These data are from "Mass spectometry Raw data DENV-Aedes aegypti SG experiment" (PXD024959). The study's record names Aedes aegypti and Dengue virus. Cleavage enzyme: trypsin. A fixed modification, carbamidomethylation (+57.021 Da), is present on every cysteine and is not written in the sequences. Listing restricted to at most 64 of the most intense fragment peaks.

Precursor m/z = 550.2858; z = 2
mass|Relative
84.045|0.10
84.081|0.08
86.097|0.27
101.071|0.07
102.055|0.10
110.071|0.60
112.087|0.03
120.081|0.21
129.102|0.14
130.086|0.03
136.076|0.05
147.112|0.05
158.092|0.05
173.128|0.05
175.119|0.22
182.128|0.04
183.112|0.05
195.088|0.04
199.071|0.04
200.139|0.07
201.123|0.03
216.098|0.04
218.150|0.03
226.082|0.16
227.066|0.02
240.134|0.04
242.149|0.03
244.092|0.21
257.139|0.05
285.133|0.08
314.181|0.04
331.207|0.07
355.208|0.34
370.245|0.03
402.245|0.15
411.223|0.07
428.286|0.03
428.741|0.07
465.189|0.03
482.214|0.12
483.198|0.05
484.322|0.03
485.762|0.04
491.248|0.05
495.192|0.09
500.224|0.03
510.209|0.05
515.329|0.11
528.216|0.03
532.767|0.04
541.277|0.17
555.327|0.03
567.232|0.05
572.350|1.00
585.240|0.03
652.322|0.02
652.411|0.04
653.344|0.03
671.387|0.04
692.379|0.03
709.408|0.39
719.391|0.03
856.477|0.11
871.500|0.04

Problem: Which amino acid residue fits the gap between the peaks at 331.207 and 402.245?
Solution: The match is alanine (A): gap 71.038, residue mass 71.037.

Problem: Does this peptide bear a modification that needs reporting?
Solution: None to report.

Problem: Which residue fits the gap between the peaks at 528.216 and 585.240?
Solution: They sit 57.024 apart, and that matches glycine (G) (residue mass 57.021).

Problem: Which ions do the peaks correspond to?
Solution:
175.119: y1
331.207: y3
402.245: y4
515.329: y5
572.350: y6
709.408: y7
355.208: y7^2+
856.477: y8
428.741: y8^2+
485.762: y9^2+
244.092: b2
528.216: b4
585.240: b5
158.092: y1-NH3
314.181: y3-NH3
555.327: y6-NH3
692.379: y7-NH3
226.082: b2-H2O
227.066: b2-NH3
510.209: b4-H2O
567.232: b5-H2O
102.055: a1
216.098: a2
500.224: a4
541.277: p-H2O^2+
195.088: internal HG
242.149: internal GLA
257.139: internal FH-CO
285.133: internal FH
84.045: imm(E-H2O)
86.097: imm(L/I)
110.071: imm(H)
112.087: imm(R-NH3)
120.081: imm(F)

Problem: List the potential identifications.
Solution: ENFHGLAGVR (99%)

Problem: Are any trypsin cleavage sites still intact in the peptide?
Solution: None present.